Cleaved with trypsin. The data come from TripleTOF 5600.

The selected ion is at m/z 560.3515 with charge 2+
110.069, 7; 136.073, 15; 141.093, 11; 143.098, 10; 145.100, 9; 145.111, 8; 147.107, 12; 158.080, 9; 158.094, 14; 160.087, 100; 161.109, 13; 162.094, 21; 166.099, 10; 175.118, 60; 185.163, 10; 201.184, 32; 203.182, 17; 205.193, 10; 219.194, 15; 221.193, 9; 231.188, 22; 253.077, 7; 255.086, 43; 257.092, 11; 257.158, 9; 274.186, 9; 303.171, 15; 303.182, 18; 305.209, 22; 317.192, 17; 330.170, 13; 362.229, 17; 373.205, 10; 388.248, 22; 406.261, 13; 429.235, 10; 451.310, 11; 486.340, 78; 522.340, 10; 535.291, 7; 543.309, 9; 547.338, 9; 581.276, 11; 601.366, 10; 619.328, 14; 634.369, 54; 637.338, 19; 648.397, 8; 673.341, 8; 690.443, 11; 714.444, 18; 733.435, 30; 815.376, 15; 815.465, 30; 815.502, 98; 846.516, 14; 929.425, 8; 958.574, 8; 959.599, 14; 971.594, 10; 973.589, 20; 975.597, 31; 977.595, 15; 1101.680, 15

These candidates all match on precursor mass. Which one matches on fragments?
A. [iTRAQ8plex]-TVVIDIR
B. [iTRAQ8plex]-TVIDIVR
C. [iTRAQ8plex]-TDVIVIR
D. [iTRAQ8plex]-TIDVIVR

Select D ([iTRAQ8plex]-TIDVIVR).

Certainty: 99%
Marked peaks: 158.094 -> y1-17 | 175.118 -> y1 | 257.158 -> y2-17 | 274.186 -> y2 | 305.209 -> whole tag | 406.261 -> b1 | 486.340 -> y4 | 601.366 -> y5 | 634.369 -> b3 | 714.444 -> y6 | 733.435 -> b4 | 846.516 -> b5